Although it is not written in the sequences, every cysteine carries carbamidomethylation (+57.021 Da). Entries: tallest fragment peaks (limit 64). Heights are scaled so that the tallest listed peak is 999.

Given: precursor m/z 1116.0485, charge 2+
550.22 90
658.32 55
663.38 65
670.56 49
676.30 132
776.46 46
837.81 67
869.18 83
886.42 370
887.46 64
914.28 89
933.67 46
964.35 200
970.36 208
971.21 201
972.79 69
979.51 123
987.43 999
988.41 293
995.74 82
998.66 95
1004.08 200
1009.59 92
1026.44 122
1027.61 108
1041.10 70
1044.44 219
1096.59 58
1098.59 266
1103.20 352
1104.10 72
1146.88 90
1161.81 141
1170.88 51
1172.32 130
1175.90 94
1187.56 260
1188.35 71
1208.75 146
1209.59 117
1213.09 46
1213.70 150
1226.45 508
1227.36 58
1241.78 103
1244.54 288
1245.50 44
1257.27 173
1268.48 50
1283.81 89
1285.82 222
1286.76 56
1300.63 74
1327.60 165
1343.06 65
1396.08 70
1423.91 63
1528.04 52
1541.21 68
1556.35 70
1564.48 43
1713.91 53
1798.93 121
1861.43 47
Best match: DGTPFWNLLTVTPIKDDQGN 99%
Elemental formula: C100H151N25O33
Calculated monoisotopic mass: 2230.0906 Da
Precursor mass error: -3.7 ppm
Share of listed intensity explained: 48%
Bond coverage: 8 of 19
Observed mass: 2230.082 Da
Order not fixed by the main ion series: D1-T3, P4-F5, W6-L8, T10-V11, P13-I14, K15-D16, D17-N20
Ions assigned:
y6	676.30
y8 +PI	886.42
y9 +T	987.43
y11 +TV	1187.56
y12 +L	1300.63
y15 +WNL	1713.91
y17 2+ +PF	979.51
b9	1044.44
b11 +TV	1244.54
b16	1798.93
y6-H2O	658.32
b8-NH3	914.28
b9-H2O	1026.44
b11-H2O	1226.45
b12-H2O	1327.60
y9-NH3 or y17-H2O 2+	970.36
y8 iso1	887.46
y9 iso1	988.41
b11-H2O iso1	1227.36
b11 iso1	1245.50

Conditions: Organism of origin: Arabidopsis thaliana. The proteins underwent trypsin digestion. The peptide ions were fragmented by CID; the mass spectrometer was LTQ Orbitrap. Expect fragment mass errors of up to 0.5 m/z.